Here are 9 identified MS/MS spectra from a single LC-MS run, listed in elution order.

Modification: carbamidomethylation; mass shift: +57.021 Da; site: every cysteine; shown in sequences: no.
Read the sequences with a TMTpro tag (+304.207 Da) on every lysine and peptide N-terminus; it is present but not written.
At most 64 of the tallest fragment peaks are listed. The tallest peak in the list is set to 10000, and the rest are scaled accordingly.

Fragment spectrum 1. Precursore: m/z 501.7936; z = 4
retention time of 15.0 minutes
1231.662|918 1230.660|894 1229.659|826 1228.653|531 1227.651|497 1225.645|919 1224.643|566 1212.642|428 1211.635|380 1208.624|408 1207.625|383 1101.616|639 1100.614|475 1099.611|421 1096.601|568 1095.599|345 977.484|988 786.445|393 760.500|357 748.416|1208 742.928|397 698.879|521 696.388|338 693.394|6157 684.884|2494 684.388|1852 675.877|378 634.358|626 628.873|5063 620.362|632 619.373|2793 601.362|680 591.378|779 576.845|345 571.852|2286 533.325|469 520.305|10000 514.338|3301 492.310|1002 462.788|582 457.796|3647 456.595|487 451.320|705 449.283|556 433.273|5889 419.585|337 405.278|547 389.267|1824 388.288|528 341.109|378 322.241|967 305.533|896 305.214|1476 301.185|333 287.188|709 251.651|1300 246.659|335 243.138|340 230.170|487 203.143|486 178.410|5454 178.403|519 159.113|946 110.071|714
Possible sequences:
- QSVENDIHGLRK 99%
Formula: C74[13C]14H148N22[15N]4O26
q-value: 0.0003
Taxon: Homo sapiens
Precursor neutral mass: 2003.145 Da
Labelled peaks:
1231.662|918 [?] 1230.660|894 [?] 1229.659|826 [?] 1228.653|531 [?] 1227.651|497 [?] 1225.645|919 [?] 1224.643|566 [?] 1212.642|428 [?] 1211.635|380 [?] 1208.624|408 [?] 1207.625|383 [?] 1101.616|639 [?] 1100.614|475 [?] 1099.611|421 [?] 1096.601|568 [?] 1095.599|345 [?] 977.484|988 [b6] 786.445|393 [y11++] 760.500|357 [y4-NH3] 748.416|1208 [b4] 742.928|397 [y10++] 698.879|521 [?] 696.388|338 [?] 693.394|6157 [y9++] 684.884|2494 [y9-NH3++] 684.388|1852 [y9-H2O++] 675.877|378 [?] 634.358|626 [?] 628.873|5063 [y8++] 620.362|632 [y8-NH3++] 619.373|2793 [b3] 601.362|680 [b3-H2O] 591.378|779 [a3] 576.845|345 [?] 571.852|2286 [y7++] 533.325|469 [?] 520.305|10000 [b2] 514.338|3301 [y6++] 492.310|1002 [a2] 462.788|582 [?] 457.796|3647 [y5++] 456.595|487 [?] 451.320|705 [y1] 449.283|556 [y5-NH3++] 433.273|5889 [b1] 419.585|337 [y8+++] 405.278|547 [a1] 389.267|1824 [y4++] 388.288|528 [?] 341.109|378 [?] 322.241|967 [?] 305.533|896 [y5+++] 305.214|1476 [whole tag] 301.185|333 [?] 287.188|709 [?] 251.651|1300 [?] 246.659|335 [?] 243.138|340 [?] 230.170|487 [?] 203.143|486 [y2+++] 178.410|5454 [?] 178.403|519 [?] 159.113|946 [?] 110.071|714 [immonium H]

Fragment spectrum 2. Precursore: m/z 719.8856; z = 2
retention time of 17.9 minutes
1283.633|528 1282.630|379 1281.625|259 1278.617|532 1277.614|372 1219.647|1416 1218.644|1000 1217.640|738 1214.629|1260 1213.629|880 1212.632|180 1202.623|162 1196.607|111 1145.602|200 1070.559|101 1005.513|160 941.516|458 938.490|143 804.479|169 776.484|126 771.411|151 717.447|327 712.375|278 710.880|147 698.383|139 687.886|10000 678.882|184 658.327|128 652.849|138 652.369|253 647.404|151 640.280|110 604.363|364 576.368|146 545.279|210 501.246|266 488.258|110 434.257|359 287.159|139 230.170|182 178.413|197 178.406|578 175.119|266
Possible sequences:
- EGLLSM[Oxidation]ANAGR 90%
Formula: C53[13C]7H104N16[15N]2O20S
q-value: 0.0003
Taxon: Homo sapiens
Precursor neutral mass: 1437.757 Da
Labelled peaks:
1283.633|528 [?] 1282.630|379 [?] 1281.625|259 [?] 1278.617|532 [?] 1277.614|372 [?] 1219.647|1416 [?] 1218.644|1000 [?] 1217.640|738 [?] 1214.629|1260 [?] 1213.629|880 [?] 1212.632|180 [?] 1202.623|162 [?] 1196.607|111 [?] 1145.602|200 [?] 1070.559|101 [?] 1005.513|160 [y10] 941.516|458 [y10-CH4SO] 938.490|143 [?] 804.479|169 [b5] 776.484|126 [a5] 771.411|151 [y8-CH4SO] 717.447|327 [b4] 712.375|278 [?] 710.880|147 [parent-H2O++] 698.383|139 [?] 687.886|10000 [parent-CH4SO++] 678.882|184 [?] 658.327|128 [y7-CH4SO] 652.849|138 [?] 652.369|253 [?] 647.404|151 [?] 640.280|110 [?] 604.363|364 [b3] 576.368|146 [a3] 545.279|210 [?] 501.246|266 [?] 488.258|110 [y5] 434.257|359 [b1] 287.159|139 [?] 230.170|182 [?] 178.413|197 [?] 178.406|578 [?] 175.119|266 [y1]

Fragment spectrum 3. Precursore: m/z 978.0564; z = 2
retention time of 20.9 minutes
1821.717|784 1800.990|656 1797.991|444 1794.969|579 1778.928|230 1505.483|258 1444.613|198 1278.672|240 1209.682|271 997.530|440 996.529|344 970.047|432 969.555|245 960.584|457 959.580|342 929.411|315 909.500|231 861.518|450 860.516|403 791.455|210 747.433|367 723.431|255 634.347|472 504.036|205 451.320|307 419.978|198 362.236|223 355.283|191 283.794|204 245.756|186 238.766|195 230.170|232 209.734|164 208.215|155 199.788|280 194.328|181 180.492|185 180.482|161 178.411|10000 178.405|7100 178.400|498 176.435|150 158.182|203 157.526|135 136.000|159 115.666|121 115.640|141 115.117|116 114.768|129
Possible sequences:
- NQSIIVSGESGAGK 90%
Formula: C71[13C]14H145N19[15N]4O28
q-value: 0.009
Precursor neutral mass: 1954.098 Da
Labelled peaks:
1821.717|784 [?] 1800.990|656 [?] 1797.991|444 [?] 1794.969|579 [?] 1778.928|230 [?] 1505.483|258 [?] 1444.613|198 [?] 1278.672|240 [?] 1209.682|271 [?] 997.530|440 [?] 996.529|344 [y8] 970.047|432 [?] 969.555|245 [?] 960.584|457 [?] 959.580|342 [b6] 929.411|315 [?] 909.500|231 [y7] 861.518|450 [?] 860.516|403 [b5] 791.455|210 [?] 747.433|367 [b4] 723.431|255 [y5] 634.347|472 [b3] 504.036|205 [?] 451.320|307 [y1] 419.978|198 [?] 362.236|223 [?] 355.283|191 [?] 283.794|204 [?] 245.756|186 [?] 238.766|195 [?] 230.170|232 [?] 209.734|164 [?] 208.215|155 [?] 199.788|280 [?] 194.328|181 [?] 180.492|185 [?] 180.482|161 [?] 178.411|10000 [?] 178.405|7100 [?] 178.400|498 [?] 176.435|150 [?] 158.182|203 [?] 157.526|135 [?] 136.000|159 [?] 115.666|121 [?] 115.640|141 [?] 115.117|116 [?] 114.768|129 [?]

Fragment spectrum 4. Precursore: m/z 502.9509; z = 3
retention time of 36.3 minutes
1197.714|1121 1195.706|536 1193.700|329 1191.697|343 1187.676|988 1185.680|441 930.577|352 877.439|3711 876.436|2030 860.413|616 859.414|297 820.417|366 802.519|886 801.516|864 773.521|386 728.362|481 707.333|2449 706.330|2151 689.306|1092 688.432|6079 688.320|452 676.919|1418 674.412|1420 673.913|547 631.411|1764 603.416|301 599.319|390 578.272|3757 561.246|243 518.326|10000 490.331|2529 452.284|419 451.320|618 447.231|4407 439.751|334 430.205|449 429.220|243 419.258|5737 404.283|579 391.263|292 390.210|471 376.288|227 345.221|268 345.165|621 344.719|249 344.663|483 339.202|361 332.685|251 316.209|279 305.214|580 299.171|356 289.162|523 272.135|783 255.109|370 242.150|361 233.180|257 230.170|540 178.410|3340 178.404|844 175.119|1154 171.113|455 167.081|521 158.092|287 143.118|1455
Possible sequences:
- NVIGLQMGTNR 99%
Formula: C57[13C]7H112N18[15N]2O19S
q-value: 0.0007
Taxon: Homo sapiens
Precursor neutral mass: 1505.831 Da
Labelled peaks:
1197.714|1121 [?] 1195.706|536 [?] 1193.700|329 [?] 1191.697|343 [?] 1187.676|988 [?] 1185.680|441 [?] 930.577|352 [?] 877.439|3711 [?] 876.436|2030 [y8] 860.413|616 [?] 859.414|297 [y8-NH3] 820.417|366 [?] 802.519|886 [b5 13C] 801.516|864 [b5] 773.521|386 [a5] 728.362|481 [?] 707.333|2449 [?] 706.330|2151 [y6] 689.306|1092 [y6-NH3] 688.432|6079 [b4] 688.320|452 [y6-H2O] 676.919|1418 [?] 674.412|1420 [?] 673.913|547 [?] 631.411|1764 [b3] 603.416|301 [a3] 599.319|390 [?] 578.272|3757 [y5] 561.246|243 [y5-NH3] 518.326|10000 [b2] 490.331|2529 [a2] 452.284|419 [?] 451.320|618 [?] 447.231|4407 [y4] 439.751|334 [?] 430.205|449 [y4-NH3] 429.220|243 [y4-H2O] 419.258|5737 [b1] 404.283|579 [?] 391.263|292 [a1] 390.210|471 [y3] 376.288|227 [?] 345.221|268 [?] 345.165|621 [?] 344.719|249 [?] 344.663|483 [y6-H2O++] 339.202|361 [?] 332.685|251 [?] 316.209|279 [?] 305.214|580 [whole tag] 299.171|356 [int GLQ] 289.162|523 [y2] 272.135|783 [y2-NH3] 255.109|370 [?] 242.150|361 [int LQ] 233.180|257 [?] 230.170|540 [?] 178.410|3340 [?] 178.404|844 [?] 175.119|1154 [y1] 171.113|455 [int IG] 167.081|521 [?] 158.092|287 [y1-NH3] 143.118|1455 [int IG-CO]

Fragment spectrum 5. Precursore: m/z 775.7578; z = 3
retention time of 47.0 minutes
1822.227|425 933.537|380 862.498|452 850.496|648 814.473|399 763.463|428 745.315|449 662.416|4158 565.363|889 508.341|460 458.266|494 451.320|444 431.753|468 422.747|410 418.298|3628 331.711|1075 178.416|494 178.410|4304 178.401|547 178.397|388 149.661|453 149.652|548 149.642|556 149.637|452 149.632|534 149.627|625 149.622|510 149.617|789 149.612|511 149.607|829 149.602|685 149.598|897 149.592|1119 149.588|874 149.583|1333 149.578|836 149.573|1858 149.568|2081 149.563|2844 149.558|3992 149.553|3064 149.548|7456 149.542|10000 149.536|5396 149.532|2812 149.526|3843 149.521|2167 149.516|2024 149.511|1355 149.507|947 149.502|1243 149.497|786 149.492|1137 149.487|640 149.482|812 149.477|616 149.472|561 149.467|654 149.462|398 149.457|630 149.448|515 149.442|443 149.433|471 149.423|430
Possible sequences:
- LPPYSAGDGAELSTPGGK 90%
Formula: C91[13C]14H167N21[15N]4O33
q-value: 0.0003
Taxon: Homo sapiens
Precursor neutral mass: 2324.252 Da
Labelled peaks:
1822.227|425 [?] 933.537|380 [b6] 862.498|452 [b5] 850.496|648 [y6] 814.473|399 [?] 763.463|428 [y5] 745.315|449 [?] 662.416|4158 [y4] 565.363|889 [y3] 508.341|460 [y2] 458.266|494 [?] 451.320|444 [y1] 431.753|468 [?] 422.747|410 [?] 418.298|3628 [b1] 331.711|1075 [y4++] 178.416|494 [?] 178.410|4304 [?] 178.401|547 [?] 178.397|388 [?] 149.661|453 [?] 149.652|548 [?] 149.642|556 [?] 149.637|452 [?] 149.632|534 [?] 149.627|625 [?] 149.622|510 [?] 149.617|789 [?] 149.612|511 [?] 149.607|829 [?] 149.602|685 [?] 149.598|897 [?] 149.592|1119 [?] 149.588|874 [?] 149.583|1333 [?] 149.578|836 [?] 149.573|1858 [?] 149.568|2081 [?] 149.563|2844 [?] 149.558|3992 [?] 149.553|3064 [?] 149.548|7456 [?] 149.542|10000 [?] 149.536|5396 [?] 149.532|2812 [?] 149.526|3843 [?] 149.521|2167 [?] 149.516|2024 [?] 149.511|1355 [?] 149.507|947 [?] 149.502|1243 [?] 149.497|786 [?] 149.492|1137 [?] 149.487|640 [?] 149.482|812 [?] 149.477|616 [?] 149.472|561 [?] 149.467|654 [?] 149.462|398 [?] 149.457|630 [?] 149.448|515 [?] 149.442|443 [?] 149.433|471 [?] 149.423|430 [?]

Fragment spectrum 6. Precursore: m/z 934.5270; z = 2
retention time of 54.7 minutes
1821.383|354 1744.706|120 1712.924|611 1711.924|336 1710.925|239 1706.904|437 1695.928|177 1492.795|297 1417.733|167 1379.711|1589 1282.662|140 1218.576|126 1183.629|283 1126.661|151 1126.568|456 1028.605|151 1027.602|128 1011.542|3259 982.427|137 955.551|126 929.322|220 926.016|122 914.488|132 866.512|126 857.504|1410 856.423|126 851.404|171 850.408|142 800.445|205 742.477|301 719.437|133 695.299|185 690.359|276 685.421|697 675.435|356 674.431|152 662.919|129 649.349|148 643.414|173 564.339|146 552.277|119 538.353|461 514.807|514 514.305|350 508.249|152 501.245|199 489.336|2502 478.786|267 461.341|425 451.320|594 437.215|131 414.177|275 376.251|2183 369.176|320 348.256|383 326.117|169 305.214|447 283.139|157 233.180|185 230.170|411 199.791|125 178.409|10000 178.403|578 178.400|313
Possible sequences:
- ALPGVDPNDFSK 99%
Formula: C72[13C]14H136N16[15N]4O25
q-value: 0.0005
Taxon: Homo sapiens
Precursor neutral mass: 1867.039 Da
Labelled peaks:
1821.383|354 [?] 1744.706|120 [?] 1712.924|611 [?] 1711.924|336 [?] 1710.925|239 [?] 1706.904|437 [?] 1695.928|177 [?] 1492.795|297 [y11] 1417.733|167 [b11] 1379.711|1589 [y10] 1282.662|140 [y9] 1218.576|126 [?] 1183.629|283 [b9] 1126.661|151 [?] 1126.568|456 [y7] 1028.605|151 [?] 1027.602|128 [?] 1011.542|3259 [y6] 982.427|137 [?] 955.551|126 [?] 929.322|220 [?] 926.016|122 [parent-NH3++] 914.488|132 [y5] 866.512|126 [?] 857.504|1410 [b6] 856.423|126 [?] 851.404|171 [?] 850.408|142 [?] 800.445|205 [y4] 742.477|301 [b5] 719.437|133 [?] 695.299|185 [?] 690.359|276 [y10++] 685.421|697 [y3] 675.435|356 [?] 674.431|152 [?] 662.919|129 [?] 649.349|148 [?] 643.414|173 [b4] 564.339|146 [?] 552.277|119 [?] 538.353|461 [y2] 514.807|514 [?] 514.305|350 [?] 508.249|152 [?] 501.245|199 [?] 489.336|2502 [b2] 478.786|267 [?] 461.341|425 [a2] 451.320|594 [y1] 437.215|131 [?] 414.177|275 [?] 376.251|2183 [b1] 369.176|320 [int PGVD] 348.256|383 [a1] 326.117|169 [?] 305.214|447 [whole tag] 283.139|157 [?] 233.180|185 [?] 230.170|411 [?] 199.791|125 [?] 178.409|10000 [?] 178.403|578 [?] 178.400|313 [?]

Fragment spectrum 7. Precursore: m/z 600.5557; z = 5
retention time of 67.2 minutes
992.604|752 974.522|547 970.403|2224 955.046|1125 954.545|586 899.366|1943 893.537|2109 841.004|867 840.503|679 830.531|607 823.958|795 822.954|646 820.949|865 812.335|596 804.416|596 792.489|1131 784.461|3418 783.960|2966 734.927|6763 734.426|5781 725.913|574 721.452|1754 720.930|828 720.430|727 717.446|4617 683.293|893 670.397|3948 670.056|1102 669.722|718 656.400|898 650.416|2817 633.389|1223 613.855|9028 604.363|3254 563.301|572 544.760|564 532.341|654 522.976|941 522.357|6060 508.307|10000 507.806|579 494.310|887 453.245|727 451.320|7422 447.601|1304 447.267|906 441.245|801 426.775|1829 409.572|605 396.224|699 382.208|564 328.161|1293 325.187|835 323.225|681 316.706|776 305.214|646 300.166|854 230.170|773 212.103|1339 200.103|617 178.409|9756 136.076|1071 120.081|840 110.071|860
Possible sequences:
- DKYPNLQVIGGNVVTAAQAK 99%
Formula: C116[13C]21H227N29[15N]6O38
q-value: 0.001
Taxon: Homo sapiens
Precursor neutral mass: 2997.742 Da
Labelled peaks:
992.604|752 [y7] 974.522|547 [?] 970.403|2224 [?] 955.046|1125 [b12++ 13C] 954.545|586 [b12++] 899.366|1943 [?] 893.537|2109 [y6] 841.004|867 [b9++ 13C] 840.503|679 [b9++] 830.531|607 [?] 823.958|795 [?] 822.954|646 [?] 820.949|865 [?] 812.335|596 [?] 804.416|596 [?] 792.489|1131 [y5] 784.461|3418 [b8++ 13C] 783.960|2966 [b8++] 734.927|6763 [b7++ 13C] 734.426|5781 [b7++] 725.913|574 [b7-NH3++] 721.452|1754 [y4] 720.930|828 [?] 720.430|727 [?] 717.446|4617 [?] 683.293|893 [?] 670.397|3948 [b6++] 670.056|1102 [?] 669.722|718 [?] 656.400|898 [?] 650.416|2817 [y3] 633.389|1223 [y3-NH3] 613.855|9028 [b5++] 604.363|3254 [?] 563.301|572 [?] 544.760|564 [?] 532.341|654 [?] 522.976|941 [?] 522.357|6060 [y2] 508.307|10000 [b3++] 507.806|579 [?] 494.310|887 [?] 453.245|727 [int PNLQ] 451.320|7422 [y1] 447.601|1304 [?] 447.267|906 [?] 441.245|801 [?] 426.775|1829 [b2++] 409.572|605 [?] 396.224|699 [?] 382.208|564 [?] 328.161|1293 [int GGNV] 325.187|835 [int PNL] 323.225|681 [?] 316.706|776 [?] 305.214|646 [whole tag] 300.166|854 [?] 230.170|773 [?] 212.103|1339 [int PN] 200.103|617 [int AQ] 178.409|9756 [?] 136.076|1071 [immonium Y] 120.081|840 [?] 110.071|860 [?]

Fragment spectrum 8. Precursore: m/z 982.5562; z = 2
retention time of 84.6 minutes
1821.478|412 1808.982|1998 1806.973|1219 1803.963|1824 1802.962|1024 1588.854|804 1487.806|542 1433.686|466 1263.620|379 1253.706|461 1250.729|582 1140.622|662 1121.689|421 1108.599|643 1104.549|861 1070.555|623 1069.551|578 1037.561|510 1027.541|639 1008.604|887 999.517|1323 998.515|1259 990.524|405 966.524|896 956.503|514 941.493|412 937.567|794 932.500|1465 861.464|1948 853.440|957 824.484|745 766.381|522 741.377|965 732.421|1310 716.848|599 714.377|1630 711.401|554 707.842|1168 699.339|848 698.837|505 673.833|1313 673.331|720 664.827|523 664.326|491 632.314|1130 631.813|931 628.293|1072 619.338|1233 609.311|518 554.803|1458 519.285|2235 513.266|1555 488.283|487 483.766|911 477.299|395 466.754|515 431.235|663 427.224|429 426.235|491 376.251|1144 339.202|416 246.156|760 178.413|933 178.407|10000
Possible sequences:
- ATSFLLALEPELEAR 99%
Formula: C83[13C]7H147N19[15N]2O27
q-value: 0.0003
Taxon: Homo sapiens
Precursor neutral mass: 1963.098 Da
Labelled peaks:
1821.478|412 [?] 1808.982|1998 [?] 1806.973|1219 [?] 1803.963|1824 [?] 1802.962|1024 [?] 1588.854|804 [y14] 1487.806|542 [y13] 1433.686|466 [?] 1263.620|379 [?] 1253.706|461 [y11] 1250.729|582 [b9] 1140.622|662 [y10] 1121.689|421 [b8] 1108.599|643 [?] 1104.549|861 [?] 1070.555|623 [?] 1069.551|578 [?] 1037.561|510 [?] 1027.541|639 [y9] 1008.604|887 [b7] 999.517|1323 [?] 998.515|1259 [?] 990.524|405 [?] 966.524|896 [?] 956.503|514 [y8] 941.493|412 [?] 937.567|794 [b6] 932.500|1465 [?] 861.464|1948 [?] 853.440|957 [?] 824.484|745 [b5] 766.381|522 [?] 741.377|965 [?] 732.421|1310 [?] 716.848|599 [?] 714.377|1630 [y6] 711.401|554 [b4] 707.842|1168 [?] 699.339|848 [?] 698.837|505 [?] 673.833|1313 [?] 673.331|720 [?] 664.827|523 [?] 664.326|491 [?] 632.314|1130 [?] 631.813|931 [?] 628.293|1072 [?] 619.338|1233 [?] 609.311|518 [?] 554.803|1458 [?] 519.285|2235 [?] 513.266|1555 [?] 488.283|487 [y4] 483.766|911 [?] 477.299|395 [b2] 466.754|515 [?] 431.235|663 [?] 427.224|429 [?] 426.235|491 [?] 376.251|1144 [b1] 339.202|416 [?] 246.156|760 [y2] 178.413|933 [?] 178.407|10000 [?]

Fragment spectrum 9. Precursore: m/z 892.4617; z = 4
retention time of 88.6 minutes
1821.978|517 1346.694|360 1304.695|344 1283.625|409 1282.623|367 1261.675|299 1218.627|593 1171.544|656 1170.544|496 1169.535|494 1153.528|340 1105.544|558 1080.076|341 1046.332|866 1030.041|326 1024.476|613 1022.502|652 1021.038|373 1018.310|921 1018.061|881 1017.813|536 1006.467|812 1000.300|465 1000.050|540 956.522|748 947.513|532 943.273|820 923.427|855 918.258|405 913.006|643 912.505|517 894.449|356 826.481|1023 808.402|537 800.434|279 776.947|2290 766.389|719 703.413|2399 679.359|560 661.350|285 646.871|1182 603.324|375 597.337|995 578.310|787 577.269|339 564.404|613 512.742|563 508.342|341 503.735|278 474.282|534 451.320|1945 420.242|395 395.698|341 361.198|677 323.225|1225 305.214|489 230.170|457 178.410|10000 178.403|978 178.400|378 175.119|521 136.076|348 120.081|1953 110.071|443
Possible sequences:
- DKEPDVLFVGDSM[Oxidation]VQLM[Oxidation]QQYEIWR 99%
Formula: C147[13C]14H250N34[15N]4O48S2
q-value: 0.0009
Taxon: Homo sapiens
Precursor neutral mass: 3565.818 Da
Labelled peaks:
1821.978|517 [?] 1346.694|360 [y10-CH4SO] 1304.695|344 [?] 1283.625|409 [y9 13C] 1282.623|367 [y9] 1261.675|299 [?] 1218.627|593 [y9-CH4SO] 1171.544|656 [y8 13C2] 1170.544|496 [y8 13C] 1169.535|494 [y8] 1153.528|340 [?] 1105.544|558 [y8-CH4SO] 1080.076|341 [?] 1046.332|866 [?] 1030.041|326 [?] 1024.476|613 [?] 1022.502|652 [y7] 1021.038|373 [?] 1018.310|921 [?] 1018.061|881 [?] 1017.813|536 [?] 1006.467|812 [?] 1000.300|465 [?] 1000.050|540 [?] 956.522|748 [?] 947.513|532 [b12-NH3++] 943.273|820 [?] 923.427|855 [?] 918.258|405 [?] 913.006|643 [b11++ 13C] 912.505|517 [b11++] 894.449|356 [y6] 826.481|1023 [b9++] 808.402|537 [?] 800.434|279 [?] 776.947|2290 [b8++] 766.389|719 [y5] 703.413|2399 [b7++] 679.359|560 [?] 661.350|285 [?] 646.871|1182 [b6++] 603.324|375 [y4] 597.337|995 [b5++] 578.310|787 [?] 577.269|339 [?] 564.404|613 [?] 512.742|563 [?] 508.342|341 [?] 503.735|278 [?] 474.282|534 [y3] 451.320|1945 [?] 420.242|395 [b1] 395.698|341 [?] 361.198|677 [y2] 323.225|1225 [?] 305.214|489 [whole tag] 230.170|457 [?] 178.410|10000 [?] 178.403|978 [?] 178.400|378 [?] 175.119|521 [y1] 136.076|348 [immonium Y] 120.081|1953 [immonium F] 110.071|443 [?]

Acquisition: Biological source: Homo sapiens. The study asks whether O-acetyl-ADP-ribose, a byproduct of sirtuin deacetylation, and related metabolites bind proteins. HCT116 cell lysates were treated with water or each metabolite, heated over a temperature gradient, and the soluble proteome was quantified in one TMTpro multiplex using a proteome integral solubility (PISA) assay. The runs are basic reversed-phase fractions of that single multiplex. Conditions of this sample: strain: HCT116; material: cell lysate; extract: soluble fraction after 48-58 °C heat gradient; multiplexed treatments: water control, O-acetyl-ADP-ribose, ADP-ribose, nicotinamide, NAD, AMP (1 mM each). Cleaved with trypsin. MS instrument: Orbitrap Fusion Lumos | fragmentation: HCD.